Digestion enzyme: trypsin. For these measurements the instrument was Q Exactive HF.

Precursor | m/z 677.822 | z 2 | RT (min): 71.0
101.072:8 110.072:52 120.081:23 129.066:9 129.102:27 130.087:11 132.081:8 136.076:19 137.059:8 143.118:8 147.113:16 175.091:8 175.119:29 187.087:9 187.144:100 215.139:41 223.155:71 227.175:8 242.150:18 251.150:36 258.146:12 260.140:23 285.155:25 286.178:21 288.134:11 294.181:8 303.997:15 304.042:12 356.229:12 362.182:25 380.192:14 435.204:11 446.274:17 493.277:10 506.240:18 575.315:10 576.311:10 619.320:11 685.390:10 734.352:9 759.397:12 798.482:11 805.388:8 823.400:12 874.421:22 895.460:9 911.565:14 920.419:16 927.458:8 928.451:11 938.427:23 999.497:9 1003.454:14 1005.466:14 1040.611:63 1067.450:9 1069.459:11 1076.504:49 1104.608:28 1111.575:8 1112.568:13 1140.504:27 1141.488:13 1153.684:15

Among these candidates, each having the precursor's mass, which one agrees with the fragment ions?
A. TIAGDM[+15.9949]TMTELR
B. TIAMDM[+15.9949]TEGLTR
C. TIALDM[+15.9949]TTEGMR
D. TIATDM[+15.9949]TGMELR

The answer is B. Per candidate, the matched b and y ions number 6 for A, 9 for B, 5 for C and 6 for D.

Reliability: 0.99
Assignments: 175.119 = y1, 187.144 = a2, 215.139 = b2, 286.178 = b3, 446.274 = y4, 575.315 = y5, 759.397 = y7-CH4SO, 805.388 = y7-H2O, 823.400 = y7, 920.419 = y8-H2O, 938.427 = y8, 1005.466 = y9-CH4SO, 1069.459 = y9, 1076.504 = y10-CH4SO, 1140.504 = y10